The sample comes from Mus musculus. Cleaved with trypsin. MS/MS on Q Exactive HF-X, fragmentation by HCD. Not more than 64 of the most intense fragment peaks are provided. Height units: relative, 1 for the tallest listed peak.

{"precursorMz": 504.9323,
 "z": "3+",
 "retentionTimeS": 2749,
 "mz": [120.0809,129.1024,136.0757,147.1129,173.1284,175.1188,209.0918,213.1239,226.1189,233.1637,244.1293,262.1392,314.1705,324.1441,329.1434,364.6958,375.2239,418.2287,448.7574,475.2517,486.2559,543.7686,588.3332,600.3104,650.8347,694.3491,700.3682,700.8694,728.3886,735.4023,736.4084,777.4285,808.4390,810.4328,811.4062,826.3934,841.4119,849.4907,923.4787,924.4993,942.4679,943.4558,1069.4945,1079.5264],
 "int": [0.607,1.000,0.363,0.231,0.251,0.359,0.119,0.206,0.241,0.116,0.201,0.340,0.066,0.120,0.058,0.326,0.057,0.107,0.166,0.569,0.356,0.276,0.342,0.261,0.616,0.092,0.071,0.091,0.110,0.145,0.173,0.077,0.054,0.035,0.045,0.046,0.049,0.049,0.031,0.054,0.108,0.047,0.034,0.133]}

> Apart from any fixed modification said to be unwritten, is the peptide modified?
Yes (acetylation on the N-terminus).

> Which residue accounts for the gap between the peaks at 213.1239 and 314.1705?
The gap amounts to 101.0466; the matching residue is threonine (T) at residue mass 101.0477.

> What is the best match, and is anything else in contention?
[Acetyl]-AVTLDKDAYYRR
Confidence in the match: 99%

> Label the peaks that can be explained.
136.0757 Y immonium, 175.1188 y1, 213.1239 b2, 314.1705 b3, 364.6958 y5(2+), 486.2559 y7(2+), 543.7686 y8(2+), 600.3104 y9(2+), 650.8347 y10(2+), 700.3682 y11(2+), 700.8694 y11(2+) 13C, 728.3886 y5, 1069.4945 y8-NH3
Likely co-fragmented peptide: DKYKQIFLGGVDK, 3+, precursor 504.28. Ions: 147.1129 y1, 244.1293 b2, 262.1392 y2, 418.2287 y4, 475.2517 y5, 588.3332 y6, 735.4023 y7